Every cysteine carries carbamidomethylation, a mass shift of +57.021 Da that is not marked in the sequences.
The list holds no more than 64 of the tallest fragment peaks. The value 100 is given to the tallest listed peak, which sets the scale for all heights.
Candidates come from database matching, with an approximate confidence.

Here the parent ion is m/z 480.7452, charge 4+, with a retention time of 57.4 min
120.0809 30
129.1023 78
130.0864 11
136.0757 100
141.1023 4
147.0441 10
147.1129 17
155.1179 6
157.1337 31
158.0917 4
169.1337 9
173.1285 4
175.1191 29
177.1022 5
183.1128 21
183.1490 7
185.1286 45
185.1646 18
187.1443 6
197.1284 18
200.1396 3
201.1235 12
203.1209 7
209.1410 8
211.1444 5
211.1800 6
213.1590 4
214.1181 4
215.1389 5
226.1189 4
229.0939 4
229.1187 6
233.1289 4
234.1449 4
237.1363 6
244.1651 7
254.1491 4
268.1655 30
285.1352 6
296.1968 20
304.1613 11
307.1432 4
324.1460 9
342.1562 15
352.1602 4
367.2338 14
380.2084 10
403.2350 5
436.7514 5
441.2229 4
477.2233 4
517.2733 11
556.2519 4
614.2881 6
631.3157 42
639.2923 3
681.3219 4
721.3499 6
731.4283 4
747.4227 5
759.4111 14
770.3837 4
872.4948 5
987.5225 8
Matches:
#1 YGFHVDTIDLKNNVER | firm, 99%
Monoisotopic mass: 1918.9537 Da
Mass error: -1.1 ppm
Share of listed intensity explained: 37%
Backbone bonds with an ion: 7 of 15
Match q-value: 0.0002
Observed mass: 1918.952 Da
Residues the ladder does not order: Y1-I8, N13-V14
Marked peaks: 175.1191: y1 | 304.1613: y2 | 517.2733: y4 | 631.3157: y5 | 759.4111: y6 | 380.2084: y6(2+) | 872.4948: y7 | 436.7514: y7(2+) | 987.5225: y8 | 158.0917: y1-17 | 614.2881: y5-17 | 342.1562: internal GFH | 352.1602: internal HVD | 441.2229: internal GFHV | 120.0809: imm F | 136.0757: imm Y

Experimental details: organism=Treponema denticola ATCC 35405. Conditions of this sample: strain: ATCC 35405. The protein sample was treated with trypsin for digestion. Measured on Q Exactive.